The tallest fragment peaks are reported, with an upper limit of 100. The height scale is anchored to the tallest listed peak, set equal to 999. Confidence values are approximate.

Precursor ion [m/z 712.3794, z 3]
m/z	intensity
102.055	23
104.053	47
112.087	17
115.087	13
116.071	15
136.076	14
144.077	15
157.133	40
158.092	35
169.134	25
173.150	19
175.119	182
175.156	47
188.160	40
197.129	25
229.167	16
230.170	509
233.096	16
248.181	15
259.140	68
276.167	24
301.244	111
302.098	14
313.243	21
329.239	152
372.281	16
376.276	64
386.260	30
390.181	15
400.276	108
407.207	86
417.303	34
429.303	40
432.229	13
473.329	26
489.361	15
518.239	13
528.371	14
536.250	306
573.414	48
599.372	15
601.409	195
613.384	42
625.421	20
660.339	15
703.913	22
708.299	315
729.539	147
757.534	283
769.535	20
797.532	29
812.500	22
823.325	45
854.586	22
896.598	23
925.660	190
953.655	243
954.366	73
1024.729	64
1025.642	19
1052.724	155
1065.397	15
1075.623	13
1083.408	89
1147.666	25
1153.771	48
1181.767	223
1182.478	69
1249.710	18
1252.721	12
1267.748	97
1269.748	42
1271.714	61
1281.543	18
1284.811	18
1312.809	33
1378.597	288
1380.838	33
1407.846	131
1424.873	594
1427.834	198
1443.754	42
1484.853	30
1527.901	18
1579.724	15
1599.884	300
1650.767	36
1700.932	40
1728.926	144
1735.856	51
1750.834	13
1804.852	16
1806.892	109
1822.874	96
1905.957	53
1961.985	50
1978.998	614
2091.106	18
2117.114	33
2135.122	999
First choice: (tmt)-VAK(tmt)PVVEMDGDEMTR, probability 99%
PTMs: a TMT 6/10/11-plex tag on the N-terminus and a TMT 6/10/11-plex tag on K3; Precursor error: -0.2 ppm; Matched intensity: 67%; Organism: Homo sapiens; Residues the ladder does not order: none
Fragment assignments:
102.055 → immonium E
104.053 → immonium M
112.087 → immonium R-NH3
158.092 → y1-NH3
169.134 → int(PV-CO)
175.119 → y1
197.129 → int(PV)
230.170 → intact tag
233.096 → int(MT)
259.140 → y2-NH3
276.167 → y2
301.244 → a1
302.098 → int(GDE)
329.239 → b1
372.281 → a2
390.181 → y3-NH3
400.276 → b2
407.207 → y3
429.303 → int(AK(tmt))
518.239 → y4-H2O
536.250 → y4
625.421 → int(AK(tmt)PV)
708.299 → y6
729.539 → a3
757.534 → b3
823.325 → y7
854.586 → b4
925.660 → a5
953.655 → b5
954.366 → y8
1024.729 → a6
1052.724 → b6
1065.397 → y9-H2O
1083.408 → y9
1153.771 → a7
1181.767 → b7
1182.478 → y10
1281.543 → y11
1284.811 → a8
1312.809 → b8
1378.597 → y12
1427.834 → b9
1484.853 → b10
1599.884 → b11
1700.932 → a12
1728.926 → b12
1735.856 → y13
1806.892 → y14
2135.122 → precursor

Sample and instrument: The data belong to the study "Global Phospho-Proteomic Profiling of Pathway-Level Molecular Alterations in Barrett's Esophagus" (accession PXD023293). The sample was taken from Homo sapiens. Conditions of this sample: material: esophageal biopsy; multiplexed: Barrett's esophagus, paired adjacent normal and non-Barrett's control biopsies. The digestion used trypsin. The instrument used was Q Exactive HF-X. The software merged each recognised isotope cluster into one peak at charge 1.